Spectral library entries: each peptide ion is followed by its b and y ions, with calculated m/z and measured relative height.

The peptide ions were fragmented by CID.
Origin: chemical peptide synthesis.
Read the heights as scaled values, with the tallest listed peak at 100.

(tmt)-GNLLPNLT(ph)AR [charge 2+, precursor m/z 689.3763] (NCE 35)
-----
> (246.156 58%) y2
> (287.192 2%) b1
> (376.179 15%) y6++
> (401.235 8%) b2
> (427.170 4%) y3
> (489.263 4%) y8++
> (514.319 18%) b3
> (540.254 3%) y4
> (546.284 4%) y9++
> (627.403 100%) b4
> (654.297 8%) y5
> (724.456 2%) b5
> (751.350 55%) y6
> (838.498 8%) b6
> (864.434 11%) y7
> (951.582 10%) b7
> (977.518 6%) y8
> (1091.561 2%) y9
> (1132.596 2%) b8
> (1203.634 6%) b9
-----

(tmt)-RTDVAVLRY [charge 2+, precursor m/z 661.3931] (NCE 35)
-----
> (338.182 3%) y2
> (351.211 2%) b4++
> (386.271 12%) b1
> (436.264 8%) b6++
> (451.266 3%) y3
> (487.319 2%) b2
> (492.806 12%) b7++
> (550.335 42%) y4
> (570.856 69%) b8++
> (602.346 92%) b3
> (621.372 6%) y5
> (701.414 4%) b4
> (720.440 100%) y6
> (772.451 5%) b5
> (835.467 6%) y7
> (871.520 10%) b6
> (936.515 19%) y8
> (984.604 11%) b7
-----

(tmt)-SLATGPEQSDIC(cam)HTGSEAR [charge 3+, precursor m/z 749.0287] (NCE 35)
-----
> (246.156 28%) y2
> (317.202 7%) b1
> (375.199 3%) y3
> (379.183 12%) y7++
> (430.286 16%) b2
> (459.198 17%) y8++
> (462.231 6%) y4
> (501.323 50%) b3
> (515.740 26%) y9++
> (519.252 45%) y5
> (573.254 11%) y10++
> (602.371 55%) b4
> (616.770 11%) y11++
> (620.300 72%) y6
> (659.393 60%) b5
> (680.799 9%) y12++
> (756.445 3%) b6
> (757.359 45%) y7
> (793.847 11%) y14++
> (813.393 28%) b13++
> (822.358 15%) y15++
> (863.917 19%) b14++
> (872.881 14%) y16++
> (885.488 50%) b7
> (892.428 11%) b15++
> (908.400 7%) y17++
> (917.389 93%) y8
> (935.944 11%) b16++
> (964.942 5%) y18++
> (1000.465 100%) b17++
> (1013.547 23%) b8
> (1030.474 21%) y9
> (1035.984 25%) b18++
> (1100.578 8%) b9
> (1145.500 16%) y10
> (1215.605 51%) b10
> (1232.532 24%) y11
> (1328.690 19%) b11
> (1360.591 3%) y12
> (1488.720 13%) b12
> (1489.634 9%) y13
-----

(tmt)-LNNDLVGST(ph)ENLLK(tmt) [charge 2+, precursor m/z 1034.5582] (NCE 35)
-----
> (343.254 10%) b1
> (376.276 47%) y1
> (457.297 6%) b2
> (489.360 18%) y2
> (557.291 5%) y7++
> (571.340 17%) b3
> (602.444 16%) y3
> (635.336 3%) y9++
> (686.367 100%) b4
> (716.487 29%) y4
> (749.392 5%) y11++
> (799.451 47%) b5
> (806.413 7%) y12++
> (845.529 70%) y5
> (863.435 8%) y13++
> (898.520 91%) b6
> (955.541 39%) b7
> (1026.543 2%) y6
> (1042.573 14%) b8
> (1113.575 6%) y7
> (1170.597 37%) y8
> (1223.587 2%) b9
> (1269.665 12%) y9
> (1352.630 6%) b10
> (1382.749 42%) y10
> (1466.673 7%) b11
> (1497.776 6%) y11
> (1579.757 7%) b12
> (1611.819 5%) y12
> (1692.841 21%) b13
> (1725.862 5%) y13
-----